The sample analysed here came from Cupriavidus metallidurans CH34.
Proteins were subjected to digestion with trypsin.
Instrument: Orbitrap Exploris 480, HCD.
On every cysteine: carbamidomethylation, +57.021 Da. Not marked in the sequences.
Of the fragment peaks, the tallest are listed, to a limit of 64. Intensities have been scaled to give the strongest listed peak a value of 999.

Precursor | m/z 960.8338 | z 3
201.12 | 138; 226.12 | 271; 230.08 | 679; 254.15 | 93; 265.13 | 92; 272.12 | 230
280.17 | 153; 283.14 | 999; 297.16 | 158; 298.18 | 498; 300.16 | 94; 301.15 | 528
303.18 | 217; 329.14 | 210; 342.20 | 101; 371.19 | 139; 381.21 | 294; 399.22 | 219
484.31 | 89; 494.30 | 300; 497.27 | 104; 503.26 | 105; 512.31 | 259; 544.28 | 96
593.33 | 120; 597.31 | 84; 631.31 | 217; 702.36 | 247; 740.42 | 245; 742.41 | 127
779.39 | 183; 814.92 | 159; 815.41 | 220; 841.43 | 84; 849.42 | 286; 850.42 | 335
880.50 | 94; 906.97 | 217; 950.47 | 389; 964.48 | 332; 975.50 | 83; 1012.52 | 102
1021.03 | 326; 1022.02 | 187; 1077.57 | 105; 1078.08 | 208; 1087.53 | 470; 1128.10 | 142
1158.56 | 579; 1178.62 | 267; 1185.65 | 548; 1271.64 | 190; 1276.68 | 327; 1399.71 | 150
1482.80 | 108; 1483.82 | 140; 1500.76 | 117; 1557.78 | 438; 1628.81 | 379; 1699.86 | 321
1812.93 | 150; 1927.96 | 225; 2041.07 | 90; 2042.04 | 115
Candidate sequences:
- GDGVPVTTLIDLAAGTQIAHTFAGAAEQR	0.99
Calculated monoisotopic mass: 2879.4777 Da; Mass error: +0.6 ppm; Cleavages seen: 22 of 28; Protein match: DNA topoisomerase 4 subunit A (parC, Q1LKD0); Position in protein: 597-625; Residues the ladder does not order: G1-G3, P5-V6, G24-A25, A26-E27, Q28-R29
Annotation:
mz,ion
230.08,b3
1158.56,y11
301.15,a4
298.18,int(PVT)
1087.53,y10
1557.78,y15
950.47,y9
1628.81,y16
850.42,y17^2+
964.48,y19^2+
1276.68,y25^2+
1021.03,y20^2+
1699.86,y17
849.42,y8
1178.62,y23^2+
512.31,int(PVTTL)
702.36,y7
272.12,int(DGV)
1927.96,y19
399.22,int(PVTT)
906.97,y18^2+
303.18,y2
631.31,y6
329.14,b4
1078.08,y21^2+ iso1
1271.64,y12
779.39,y15^2+
814.92,y16^2+
280.17,int(PVT-H2O)
1812.93,y18
1399.71,y13
1128.10,y22^2+
201.12,int(VT)
1500.76,y14
1077.57,y21^2+
503.26,y4
1012.52,y20-NH3^2+
342.20,int(LID)
300.16,int(DLA)
254.15,int(GVP)
2041.07,y20
841.43,y17-H2O^2+